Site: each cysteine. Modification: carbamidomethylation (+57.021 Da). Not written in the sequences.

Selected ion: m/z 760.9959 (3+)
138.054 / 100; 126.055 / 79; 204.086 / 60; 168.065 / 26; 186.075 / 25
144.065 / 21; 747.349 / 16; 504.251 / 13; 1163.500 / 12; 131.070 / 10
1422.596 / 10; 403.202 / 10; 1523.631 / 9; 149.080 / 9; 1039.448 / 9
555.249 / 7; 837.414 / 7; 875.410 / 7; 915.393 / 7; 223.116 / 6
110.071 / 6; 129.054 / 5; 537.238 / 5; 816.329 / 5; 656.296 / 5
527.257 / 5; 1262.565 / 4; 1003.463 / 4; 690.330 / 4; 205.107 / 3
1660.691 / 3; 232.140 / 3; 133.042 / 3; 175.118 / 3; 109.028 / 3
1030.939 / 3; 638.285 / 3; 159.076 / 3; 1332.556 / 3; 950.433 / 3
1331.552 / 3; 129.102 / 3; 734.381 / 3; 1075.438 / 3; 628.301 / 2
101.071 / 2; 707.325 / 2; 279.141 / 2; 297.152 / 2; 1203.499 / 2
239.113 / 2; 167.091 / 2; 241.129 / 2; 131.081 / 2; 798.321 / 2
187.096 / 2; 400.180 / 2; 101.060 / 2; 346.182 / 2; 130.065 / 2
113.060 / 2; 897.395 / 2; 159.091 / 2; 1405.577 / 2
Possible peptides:
1) TGTGTHTCVCQQGWTGNGR plus O-linked sugar of composition HexNAc1 (+203.079 Da), site not determined (very likely)
Fragment ions: 175.118 y1, 232.140 y2, 346.182 y3, 403.202 y4, 504.251 y5, 690.330 y6, 747.349 y7, 875.410 y8, 1003.463 y9, 1163.500 y10, 1262.565 y11, 1422.596 y12, 1523.631 y13, 1660.691 y14, 159.076 b2, 555.249 b6, 656.296 b7, 816.329 b8, 915.393 b9, 1075.438 b10, 1203.499 b11, 1331.552 b12, 1405.577 y12-NH3, 400.180 b5-H2O, 537.238 b6-H2O, 638.285 b7-H2O, 798.321 b8-H2O, 897.395 b9-H2O, 131.081 a2, 527.257 a6, 628.301 a7, 138.054 HexNAc fragment, 144.065 HexNAc fragment, 168.065 HexNAc-2H2O, 186.075 HexNAc-H2O, 204.086 HexNAc, 1039.448 Y0++, 239.113 int(TH), 101.071 imm Q, 110.071 imm H, 133.042 imm C(cam), 159.091 imm W, 1332.556 b12 M+1

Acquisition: Taxonomy: Homo sapiens. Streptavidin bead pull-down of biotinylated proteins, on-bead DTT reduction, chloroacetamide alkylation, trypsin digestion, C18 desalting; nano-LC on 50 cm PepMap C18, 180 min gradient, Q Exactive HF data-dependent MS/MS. The sample: material: cultured cells incubated with human plasma; treatment: human plasma and biotin (TurboID proximity labeling); extract: streptavidin pull-down of biotinylated proteins. enzyme=trypsin. Fragmentation was carried out by HCD.